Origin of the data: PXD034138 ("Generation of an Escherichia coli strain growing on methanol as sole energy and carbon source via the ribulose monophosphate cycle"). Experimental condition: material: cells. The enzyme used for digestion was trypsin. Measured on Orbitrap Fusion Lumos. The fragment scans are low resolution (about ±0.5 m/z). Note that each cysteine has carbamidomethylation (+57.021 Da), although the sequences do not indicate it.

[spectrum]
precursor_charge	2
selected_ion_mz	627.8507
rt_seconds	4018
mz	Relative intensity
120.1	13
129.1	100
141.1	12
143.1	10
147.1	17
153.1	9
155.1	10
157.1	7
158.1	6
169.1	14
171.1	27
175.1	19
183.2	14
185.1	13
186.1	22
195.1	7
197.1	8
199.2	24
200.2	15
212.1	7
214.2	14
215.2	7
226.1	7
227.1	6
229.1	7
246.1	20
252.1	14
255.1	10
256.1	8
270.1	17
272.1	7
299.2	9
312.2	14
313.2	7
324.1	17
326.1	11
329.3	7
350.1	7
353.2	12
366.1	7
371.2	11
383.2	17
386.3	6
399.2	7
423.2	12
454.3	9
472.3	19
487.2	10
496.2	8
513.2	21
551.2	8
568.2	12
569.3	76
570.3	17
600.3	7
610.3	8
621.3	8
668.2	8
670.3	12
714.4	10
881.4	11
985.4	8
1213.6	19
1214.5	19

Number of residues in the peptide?
It has 12 residues.

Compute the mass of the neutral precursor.
1253.687 Da. Working: subtract the proton mass 1.00728 from the m/z, then multiply by 2.

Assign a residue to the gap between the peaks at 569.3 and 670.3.
The distance between the peaks is 101.0, which fits the residue mass of threonine (T), 101.0.

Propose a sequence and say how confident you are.
TPATTLTPPEVK
How sure: near certain, 99%

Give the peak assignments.
y(1)-H2O (129.1), y(5) (569.3), a(2) (171.1), b(2) (199.2), y(2) (246.1), y(4) or b(5) (472.3), y(1) (147.1), y(5) iso1 (570.3), b(3) (270.1), b(3)-H2O (252.1), y(6) (670.3), b(4)-H2O (353.2), b(4) (371.2), y(4)-H2O or b(5)-H2O (454.3), y(5)-H2O (551.2), y(9) (985.4), y(2)-NH3 (229.1)

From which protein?
Probable deoxycholate-binding periplasmic protein YgiS (ygiS, Q46863), residues 330 to 341.

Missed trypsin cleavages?
There are none.

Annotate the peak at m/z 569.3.
m/z 569.3 corresponds to y(5), i.e. the last 5 residues (PPEVK), charge 1+.

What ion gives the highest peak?
The m/z 129.1 peak is y(1)-H2O, meaning the last residue (K), charge 1+ after loss of water.